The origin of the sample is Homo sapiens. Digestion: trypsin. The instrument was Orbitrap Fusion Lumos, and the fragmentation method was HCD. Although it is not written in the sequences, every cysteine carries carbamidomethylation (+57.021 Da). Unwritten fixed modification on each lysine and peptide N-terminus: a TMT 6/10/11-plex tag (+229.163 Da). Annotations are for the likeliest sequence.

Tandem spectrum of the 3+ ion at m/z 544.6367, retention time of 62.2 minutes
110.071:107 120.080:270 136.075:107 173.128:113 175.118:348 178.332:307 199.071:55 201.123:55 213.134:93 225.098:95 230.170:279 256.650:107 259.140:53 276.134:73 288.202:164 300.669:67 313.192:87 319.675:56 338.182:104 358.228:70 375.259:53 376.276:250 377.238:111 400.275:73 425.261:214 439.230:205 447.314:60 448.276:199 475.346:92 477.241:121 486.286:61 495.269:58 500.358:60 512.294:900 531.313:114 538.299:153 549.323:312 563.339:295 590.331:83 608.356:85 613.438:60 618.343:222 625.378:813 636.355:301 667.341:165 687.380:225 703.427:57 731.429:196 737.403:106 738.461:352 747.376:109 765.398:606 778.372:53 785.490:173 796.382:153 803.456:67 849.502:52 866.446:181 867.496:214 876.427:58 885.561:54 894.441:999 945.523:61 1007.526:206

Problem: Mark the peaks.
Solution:
894.44	b6
512.29	y4
625.38	y5
765.40	b5
738.46	y6
175.12	y1
549.32	b3
636.36	b4
230.17	cleaved tag
120.08	imm. F
618.34	b4-H2O
425.26	y3
867.50	y7
1007.53	b7
448.28	b2
866.45	a6
288.20	y2
531.31	b3-H2O
173.13	internal LS-CO
377.24	b1
256.65	y4^2
110.07	imm. H
737.40	a5
338.18	internal LSH
225.10	internal SH
213.13	y3^2
313.19	y5^2
608.36	y5-NH3
876.43	b6-H2O
495.27	y4-NH3
201.12	internal LS
849.50	y7-H2O

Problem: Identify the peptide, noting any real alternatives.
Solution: {"FATSEELLSHLR": "99%"}

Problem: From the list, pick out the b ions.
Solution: b1, b2, b3, b4, b5, b6 and b7.

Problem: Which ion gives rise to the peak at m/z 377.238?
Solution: mz=377.238; ion=b1; description=the first residue (F), charge 1+

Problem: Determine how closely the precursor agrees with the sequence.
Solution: The m/z should be 544.6367 in theory, so the error is +0.1 ppm.